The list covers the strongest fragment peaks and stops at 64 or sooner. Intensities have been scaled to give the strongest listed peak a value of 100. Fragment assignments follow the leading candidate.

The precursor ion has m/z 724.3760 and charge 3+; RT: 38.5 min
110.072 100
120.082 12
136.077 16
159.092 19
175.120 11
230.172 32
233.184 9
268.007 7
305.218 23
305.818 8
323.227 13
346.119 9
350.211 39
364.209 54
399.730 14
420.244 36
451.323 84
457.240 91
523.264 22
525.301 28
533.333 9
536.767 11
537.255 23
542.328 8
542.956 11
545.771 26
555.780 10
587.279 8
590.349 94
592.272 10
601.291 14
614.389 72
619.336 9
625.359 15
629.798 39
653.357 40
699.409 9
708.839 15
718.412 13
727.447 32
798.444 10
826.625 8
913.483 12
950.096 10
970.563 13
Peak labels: [(110.072, "immonium H"), (136.077, "immonium Y"), (159.092, "immonium W"), (305.218, "whole tag"), (346.119, "internal C[Carbamidomethyl]QG"), (364.209, "b4(2+)"), (399.730, "b5(2+)"), (420.244, "b1"), (451.323, "y1"), (457.240, "b6(2+)"), (533.333, "b2"), (537.255, "b7(2+)"), (590.349, "b3"), (592.272, "b8-H2O(2+)"), (601.291, "b8(2+)"), (614.389, "y2"), (629.798, "b9(2+)"), (798.444, "b5"), (913.483, "b6"), (970.563, "y5")]
Possible sequences:
1) [TMTpro]-DLGHADC[Carbamidomethyl]QGWLYK[TMTpro] (confidence 90%)
Elemental formula: C85[13C]14H149N21[15N]4O27S
Matched intensity: 65%
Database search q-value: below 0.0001
Protein match: Interactor protein for cytohesin exchange factors 1 (Ipcef1, Q5DU31)
Residues: 10-22

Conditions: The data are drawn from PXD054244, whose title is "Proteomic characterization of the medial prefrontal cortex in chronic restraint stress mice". The sample was taken from Mus musculus. The sample: material: medial prefrontal cortex. Digest: trypsin. Spectrometer: Orbitrap Fusion Lumos.